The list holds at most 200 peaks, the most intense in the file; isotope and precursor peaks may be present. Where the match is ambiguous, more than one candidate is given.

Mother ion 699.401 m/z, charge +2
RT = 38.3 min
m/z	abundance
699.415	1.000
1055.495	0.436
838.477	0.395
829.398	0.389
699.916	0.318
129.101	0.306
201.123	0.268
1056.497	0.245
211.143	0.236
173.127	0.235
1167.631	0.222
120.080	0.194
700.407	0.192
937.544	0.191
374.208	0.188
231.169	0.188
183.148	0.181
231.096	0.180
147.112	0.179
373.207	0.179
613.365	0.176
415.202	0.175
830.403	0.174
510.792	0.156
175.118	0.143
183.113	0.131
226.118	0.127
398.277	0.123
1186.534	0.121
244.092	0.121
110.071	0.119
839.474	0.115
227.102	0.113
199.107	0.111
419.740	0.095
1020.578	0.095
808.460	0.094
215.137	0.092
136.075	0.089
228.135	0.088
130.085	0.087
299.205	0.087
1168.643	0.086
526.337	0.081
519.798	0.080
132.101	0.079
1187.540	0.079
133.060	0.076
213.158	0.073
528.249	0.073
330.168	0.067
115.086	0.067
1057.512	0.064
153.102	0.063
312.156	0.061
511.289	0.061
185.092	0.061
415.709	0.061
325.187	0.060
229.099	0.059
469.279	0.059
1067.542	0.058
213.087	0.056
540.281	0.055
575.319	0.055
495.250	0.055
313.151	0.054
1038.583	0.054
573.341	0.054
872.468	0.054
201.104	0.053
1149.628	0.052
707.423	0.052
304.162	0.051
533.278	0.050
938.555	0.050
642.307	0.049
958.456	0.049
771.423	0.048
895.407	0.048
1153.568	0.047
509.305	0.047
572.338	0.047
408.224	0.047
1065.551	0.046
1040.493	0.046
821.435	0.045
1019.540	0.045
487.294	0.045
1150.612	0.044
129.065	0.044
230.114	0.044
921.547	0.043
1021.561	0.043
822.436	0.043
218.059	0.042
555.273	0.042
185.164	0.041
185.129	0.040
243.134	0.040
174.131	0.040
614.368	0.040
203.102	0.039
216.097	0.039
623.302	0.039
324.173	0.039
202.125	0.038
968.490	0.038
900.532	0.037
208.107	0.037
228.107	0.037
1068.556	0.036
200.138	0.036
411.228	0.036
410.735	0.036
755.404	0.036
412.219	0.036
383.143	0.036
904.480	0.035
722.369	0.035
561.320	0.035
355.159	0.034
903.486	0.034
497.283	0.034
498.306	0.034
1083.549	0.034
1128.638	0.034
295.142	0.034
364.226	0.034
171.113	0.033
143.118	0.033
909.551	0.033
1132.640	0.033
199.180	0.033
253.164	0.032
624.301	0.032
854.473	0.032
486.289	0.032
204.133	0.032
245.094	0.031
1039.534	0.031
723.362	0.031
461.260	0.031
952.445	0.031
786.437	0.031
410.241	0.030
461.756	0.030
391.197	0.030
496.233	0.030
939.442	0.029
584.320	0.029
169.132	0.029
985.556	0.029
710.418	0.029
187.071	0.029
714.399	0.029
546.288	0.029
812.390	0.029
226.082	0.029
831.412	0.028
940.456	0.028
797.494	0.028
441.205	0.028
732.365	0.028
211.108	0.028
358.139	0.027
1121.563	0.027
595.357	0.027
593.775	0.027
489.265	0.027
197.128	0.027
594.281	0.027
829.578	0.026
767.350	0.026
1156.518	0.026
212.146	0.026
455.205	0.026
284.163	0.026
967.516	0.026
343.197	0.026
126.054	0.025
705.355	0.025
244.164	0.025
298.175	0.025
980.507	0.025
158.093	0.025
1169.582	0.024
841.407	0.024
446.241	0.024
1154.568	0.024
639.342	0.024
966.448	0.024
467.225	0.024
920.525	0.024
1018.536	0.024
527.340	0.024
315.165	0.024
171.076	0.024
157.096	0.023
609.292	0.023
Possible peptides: {"KAVVQSPQVTEVL": "firm, 99%"}
Chemical formula: C62H108N16O20
Theoretical neutral mass: 1396.7926 Da
Intensity explained: 25%
From protein: MAP7 domain-containing protein 1 (MAP7D1, Q3KQU3)
Organism: Homo sapiens
Observed mass: 1396.787 Da
Order not fixed by the main ion series: K1-A2
Annotated peaks: 132.101 (y1), 231.169 (y2), 461.260 (y4), 872.468 (y8), 200.138 (b2), 299.205 (b3), 398.277 (b4), 526.337 (b5), 613.365 (b6), 710.418 (b7), 838.477 (b8), 419.740 (b8^2), 937.544 (b9), 469.279 (b9^2), 1038.583 (b10), 519.798 (b10^2), 1167.631 (b11), 584.320 (b11^2), 213.158 (y2-18), 183.113 (b2-17), 509.305 (b5-17), 595.357 (b6-18), 298.175 (b6-18^2), 821.435 (b8-17), 410.735 (b8-18^2), 411.228 (b8-17^2), 920.525 (b9-17), 1020.578 (b10-18), 1021.561 (b10-17), 510.792 (b10-18^2), 1149.628 (b11-18), 1150.612 (b11-17), 575.319 (b11-18^2), 909.551 (a9), 313.151 (int QSP), 315.165 (int VQS), 325.187 (int PQV), 412.219 (int VQSP), 441.205 (int QSPQ), 555.273 (int PQVTE), 511.289 (b10-18^2 M+1), 527.340 (b5 M+1), 614.368 (b6 M+1), 822.436 (b8-17 M+1), 839.474 (b8 M+1), 938.555 (b9 M+1), 1168.643 (b11 M+1)

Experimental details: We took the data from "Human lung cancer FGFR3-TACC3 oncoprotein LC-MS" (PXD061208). Sample species: Homo sapiens. The sample: strain: A549; material: cell lysate immunoprecipitate; extract: anti-FLAG immunoprecipitation. The enzyme used for digestion was trypsin. Data were collected with HCD fragmentation on Orbitrap Exploris 480.